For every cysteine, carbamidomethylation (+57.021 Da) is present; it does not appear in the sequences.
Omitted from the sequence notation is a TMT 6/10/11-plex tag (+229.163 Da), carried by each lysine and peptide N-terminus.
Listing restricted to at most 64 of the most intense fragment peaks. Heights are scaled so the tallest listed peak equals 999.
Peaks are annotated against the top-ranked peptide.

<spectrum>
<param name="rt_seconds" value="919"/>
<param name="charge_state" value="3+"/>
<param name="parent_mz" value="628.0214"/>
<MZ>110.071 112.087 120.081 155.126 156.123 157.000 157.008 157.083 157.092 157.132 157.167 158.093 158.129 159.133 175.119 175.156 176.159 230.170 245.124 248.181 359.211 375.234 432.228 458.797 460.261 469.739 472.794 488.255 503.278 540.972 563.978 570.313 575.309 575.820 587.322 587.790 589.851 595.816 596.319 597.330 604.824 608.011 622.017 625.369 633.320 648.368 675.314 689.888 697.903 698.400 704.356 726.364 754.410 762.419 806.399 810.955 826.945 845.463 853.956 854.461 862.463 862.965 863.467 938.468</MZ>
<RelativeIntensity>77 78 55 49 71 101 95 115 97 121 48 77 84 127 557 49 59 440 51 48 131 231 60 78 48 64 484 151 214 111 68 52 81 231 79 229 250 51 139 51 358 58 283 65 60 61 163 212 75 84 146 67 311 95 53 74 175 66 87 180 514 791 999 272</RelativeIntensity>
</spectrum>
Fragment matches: 175.119 y1 +R, 375.234 y3 +LS, 633.320 y5 +EE, 704.356 y6 +A, 938.468 y8 +PH, 469.739 y8^2, 648.368 y9^2 +K, 697.903 y10^2 +V, 762.419 y11^2 +E, 359.211 b1 +E, 488.255 b2 +E, 587.322 b3 +V, 472.794 b4^2 +K, 589.851 b6^2 +PH, 625.369 b7^2 +A, 689.888 b8^2 +E, 754.410 b9^2 +E, 810.955 b10^2 +L, 854.461 b11^2 +S, 158.093 y1-NH3, 245.124 y2-NH3, 845.463 b11-H2O^2, 460.261 a2, 622.017 precursor-H2O^3, 110.071 immonium H, 112.087 immonium R-NH3, 230.170 cleaved tag, 698.400 y10^2 isotope
Candidate peptides: {"EEVKPHAEELSR": 0.99}
Formula: C76[13C]8H138N20[15N]2O26
Precursor mass error: +3.3 ppm
Matched intensity: 45%
Cleavages seen: 10 of 11
From protein: Trigger factor (tig, A0A6P1ZGE1)
Precursor neutral mass: 1881.042 Da
Residues the ladder does not order: P5-H6

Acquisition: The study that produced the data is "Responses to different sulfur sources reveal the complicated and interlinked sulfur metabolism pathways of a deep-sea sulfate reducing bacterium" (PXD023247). The sample derives from Oceanidesulfovibrio marinus. Experimental condition: run type: fraction series; strain: CS1; material: cells. The proteins had been digested by trypsin. Peptides were fragmented with HCD and the spectra were recorded on Q Exactive Plus.